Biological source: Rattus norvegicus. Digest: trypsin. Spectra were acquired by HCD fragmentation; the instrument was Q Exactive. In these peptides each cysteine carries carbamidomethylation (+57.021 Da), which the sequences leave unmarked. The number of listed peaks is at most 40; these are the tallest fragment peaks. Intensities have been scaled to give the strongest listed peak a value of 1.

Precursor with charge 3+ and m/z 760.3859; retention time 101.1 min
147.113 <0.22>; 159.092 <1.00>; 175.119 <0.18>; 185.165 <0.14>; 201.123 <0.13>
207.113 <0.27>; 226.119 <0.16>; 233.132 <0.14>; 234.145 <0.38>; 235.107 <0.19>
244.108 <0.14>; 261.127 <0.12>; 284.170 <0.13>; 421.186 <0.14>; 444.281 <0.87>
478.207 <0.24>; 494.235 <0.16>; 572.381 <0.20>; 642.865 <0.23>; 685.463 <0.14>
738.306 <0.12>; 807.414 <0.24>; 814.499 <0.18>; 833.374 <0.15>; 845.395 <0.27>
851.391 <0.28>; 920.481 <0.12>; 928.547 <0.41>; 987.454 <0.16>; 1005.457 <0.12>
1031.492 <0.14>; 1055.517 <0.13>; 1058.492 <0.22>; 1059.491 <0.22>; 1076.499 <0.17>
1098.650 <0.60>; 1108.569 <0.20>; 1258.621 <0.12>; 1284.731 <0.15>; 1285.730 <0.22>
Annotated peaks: none made
Best match: unknown
Observed mass: 2278.136 Da